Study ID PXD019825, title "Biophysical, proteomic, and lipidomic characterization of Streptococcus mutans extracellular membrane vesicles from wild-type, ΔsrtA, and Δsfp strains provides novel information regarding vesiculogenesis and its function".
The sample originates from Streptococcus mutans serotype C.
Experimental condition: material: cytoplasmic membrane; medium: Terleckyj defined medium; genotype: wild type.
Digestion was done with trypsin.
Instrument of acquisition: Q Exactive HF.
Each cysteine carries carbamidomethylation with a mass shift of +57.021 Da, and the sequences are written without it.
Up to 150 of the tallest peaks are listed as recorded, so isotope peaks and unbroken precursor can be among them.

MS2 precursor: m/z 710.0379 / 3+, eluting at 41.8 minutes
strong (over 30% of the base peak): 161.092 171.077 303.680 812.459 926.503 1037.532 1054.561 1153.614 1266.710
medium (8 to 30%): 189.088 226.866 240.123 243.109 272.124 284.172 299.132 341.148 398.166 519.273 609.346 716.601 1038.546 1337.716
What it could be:
- STTSAQNTALVQNGGSLTLHK (probable)
Formula: C88H150N28O33 | Calculated mass: 2127.0920 Da | Precursor error: -0.1 ppm | Intensity explained: 62% | Bond coverage: 6 of 20 | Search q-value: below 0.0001 | From protein: Adhesin (IGS65_004350, A0AAX1K4J4) | Location: 82-102 | Species: Streptococcus mutans | Observed mass: 2127.092 Da | Residues the ladder does not order: S1-T2, T3-A9, L10-V11, G14-L19, H20-K21
Fragment matches:
m/z 161.092: a2+
m/z 171.077: b2-H2O+
m/z 189.088: b2+
m/z 243.109: int QN
m/z 272.124: b3-H2O+
m/z 284.172: y2+
m/z 519.273: y10-NH3++
m/z 812.459: y8+
m/z 926.503: y9+
m/z 1037.532: y10-NH3+
m/z 1054.561: y10+
m/z 1266.710: y12+